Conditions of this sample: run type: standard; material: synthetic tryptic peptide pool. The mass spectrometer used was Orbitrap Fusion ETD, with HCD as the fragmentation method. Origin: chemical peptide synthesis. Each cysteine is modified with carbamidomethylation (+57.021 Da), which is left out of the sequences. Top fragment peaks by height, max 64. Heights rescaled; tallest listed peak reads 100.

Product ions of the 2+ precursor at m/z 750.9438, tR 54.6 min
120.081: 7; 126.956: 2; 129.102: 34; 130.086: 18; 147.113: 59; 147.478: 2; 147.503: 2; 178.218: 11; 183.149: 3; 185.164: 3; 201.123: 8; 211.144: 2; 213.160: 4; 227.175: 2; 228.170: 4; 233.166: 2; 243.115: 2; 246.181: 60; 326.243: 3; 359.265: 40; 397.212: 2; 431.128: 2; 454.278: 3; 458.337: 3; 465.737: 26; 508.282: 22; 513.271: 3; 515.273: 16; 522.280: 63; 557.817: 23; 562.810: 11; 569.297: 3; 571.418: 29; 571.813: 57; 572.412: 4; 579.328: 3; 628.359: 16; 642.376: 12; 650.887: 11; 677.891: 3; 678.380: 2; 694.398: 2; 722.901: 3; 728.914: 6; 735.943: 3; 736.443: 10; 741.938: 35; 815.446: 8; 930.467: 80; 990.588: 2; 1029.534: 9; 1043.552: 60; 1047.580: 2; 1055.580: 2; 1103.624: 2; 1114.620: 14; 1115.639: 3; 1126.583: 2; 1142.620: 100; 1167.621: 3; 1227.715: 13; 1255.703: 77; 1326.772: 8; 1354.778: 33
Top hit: ISPRDFVDLVLVK
Match confidence: 99%
Lower-ranked matches: none
Modifications: none
Molecular formula: C70H117N17O19
Share of listed intensity explained: 86%
Bond coverage: 9 of 12
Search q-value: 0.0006
Neutral mass: 1499.873 Da
Cleavage: one end was not made by the enzyme
Order not shown by the fragments: P3-R4, D5-V7
Assignments:
120.081: 7 [imm F]; 126.956: 2 [unknown]; 129.102: 34 [y1-H2O]; 130.086: 18 [y1-NH3]; 147.113: 59 [y1]; 147.478: 2 [unknown]; 147.503: 2 [unknown]; 178.218: 11 [unknown]; 183.149: 3 [unknown]; 185.164: 3 [int(LV-CO)]; 201.123: 8 [b2]; 211.144: 2 [unknown]; 213.160: 4 [int(LV)]; 227.175: 2 [unknown]; 228.170: 4 [y2-H2O]; 233.166: 2 [unknown]; 243.115: 2 [unknown]; 246.181: 60 [y2]; 326.243: 3 [int(LVL)]; 359.265: 40 [y3]; 397.212: 2 [unknown]; 431.128: 2 [unknown]; 454.278: 3 [b4]; 458.337: 3 [y4]; 465.737: 26 [b8^2]; 508.282: 22 [unknown]; 513.271: 3 [b9-H2O^2]; 515.273: 16 [unknown]; 522.280: 63 [b9^2]; 557.817: 23 [unknown]; 562.810: 11 [b10-H2O^2]; 569.297: 3 [unknown]; 571.418: 29 [y5]; 571.813: 57 [b10^2]; 572.412: 4 [y5 iso1]; 579.328: 3 [unknown]; 628.359: 16 [b11^2]; 642.376: 12 [y11-NH3^2]; 650.887: 11 [y11^2]; 677.891: 3 [b12^2]; 678.380: 2 [unknown]; 694.398: 2 [y12^2]; 722.901: 3 [unknown]; 728.914: 6 [unknown]; 735.943: 3 [unknown]; 736.443: 10 [unknown]; 741.938: 35 [precursor-H2O^2]; 815.446: 8 [b7]; 930.467: 80 [b8]; 990.588: 2 [unknown]; 1029.534: 9 [unknown]; 1043.552: 60 [b9]; 1047.580: 2 [unknown]; 1055.580: 2 [unknown]; 1103.624: 2 [unknown]; 1114.620: 14 [a10]; 1115.639: 3 [a10 iso1]; 1126.583: 2 [unknown]; 1142.620: 100 [b10]; 1167.621: 3 [unknown]; 1227.715: 13 [a11]; 1255.703: 77 [b11]; 1326.772: 8 [a12]; 1354.778: 33 [b12]